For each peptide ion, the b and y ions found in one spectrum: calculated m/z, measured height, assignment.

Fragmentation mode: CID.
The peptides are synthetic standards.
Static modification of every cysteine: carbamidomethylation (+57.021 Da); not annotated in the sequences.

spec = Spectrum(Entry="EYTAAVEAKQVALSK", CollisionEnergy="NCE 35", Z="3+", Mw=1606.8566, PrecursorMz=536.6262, mz_array=np.array([174.118,234.145,259.171,293.113,323.200,347.229,387.248,394.161,418.266,422.766,465.198,482.243,487.287,517.334,546.272,572.340,595.806,607.859,631.325,635.304,645.393,658.383,687.867,731.383,739.914,764.346,773.488,835.383,844.525,963.478,973.568,1143.673,1214.710]), intensity_array=np.array([0.1,2.1,0.6,0.9,0.6,2.3,2.0,0.4,6.5,18.6,0.4,0.1,57.1,5.3,0.2,100.0,0.3,35.7,0.1,0.5,11.4,30.2,1.6,0.5,0.9,0.3,1.5,0.1,4.1,0.1,0.1,0.1,0.1]), ann=["y3²⁺","y2","y5²⁺","b2","y6²⁺","y3","y7²⁺","b3","y4","y8²⁺","b4","b9²⁺","y9²⁺","y5","b10²⁺","y11²⁺","b11²⁺","y12²⁺","b12²⁺","b6","y6","y13²⁺","b13²⁺","b14²⁺","y14²⁺","b7","y7","b8","y8","b9","y9","y11","y12"])

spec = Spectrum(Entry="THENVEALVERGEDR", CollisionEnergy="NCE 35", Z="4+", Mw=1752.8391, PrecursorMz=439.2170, mz_array=np.array([175.119,210.098,211.442,239.114,254.456,287.479,290.146,291.138,316.659,325.174,348.853,355.659,368.156,381.180,391.177,419.188,424.890,426.886,430.715,445.893,447.719,476.210,482.199,487.257,497.254,522.775,527.250,581.268,587.297,632.311,636.831,668.336,710.310,758.374,761.354,781.348,790.371,860.422,894.432,1044.543]), intensity_array=np.array([1.6,0.1,0.8,1.1,0.8,3.8,1.3,15.8,3.3,19.1,27.0,42.7,4.8,26.9,30.3,4.3,8.0,4.5,95.8,0.7,8.2,2.2,15.0,56.4,9.8,100.0,22.1,28.0,59.5,1.1,1.1,0.6,8.4,0.1,0.3,8.7,0.1,0.1,0.7,0.1]), ann=["y1","y3²⁺","y5³⁺","b2","y6³⁺","y7³⁺","y2","b5²⁺","y5²⁺","y8³⁺","y9³⁺","b6²⁺","b3","y6²⁺","b7²⁺","y3","y11³⁺","b11³⁺","y7²⁺","b12³⁺","b8²⁺","y4","b4","y8²⁺","b9²⁺","y9²⁺","b14³⁺","b5","y10²⁺","y5","y11²⁺","b12²⁺","b6","y13²⁺","y6","b7","b14²⁺","y7","b8","y9"])

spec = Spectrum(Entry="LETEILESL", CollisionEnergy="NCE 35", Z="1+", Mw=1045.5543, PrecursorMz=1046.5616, mz_array=np.array([344.182,461.261,473.224,574.345,586.308,699.392,703.387,804.435,828.435,915.467,933.478]), intensity_array=np.array([4.5,2.7,9.0,1.9,38.4,37.5,6.8,4.7,70.2,100.0,10.7]), ann=["b3","y4","b4","y5","b5","b6","y6","y7","b7","b8","y8"])

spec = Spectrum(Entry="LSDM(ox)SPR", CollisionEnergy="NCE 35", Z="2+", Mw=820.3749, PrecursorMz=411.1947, mz_array=np.array([175.119,201.123,272.172,311.137,316.150,354.653,359.204,463.186,506.239,550.218,621.266,647.271,708.298]), intensity_array=np.array([4.3,25.5,10.8,15.9,8.6,24.1,20.8,11.4,20.4,4.5,100.0,0.9,54.4]), ann=["y1","b2","y2","y5²⁺","b3","y6²⁺","y3","b4","y4","b5","y5","b6","y6"])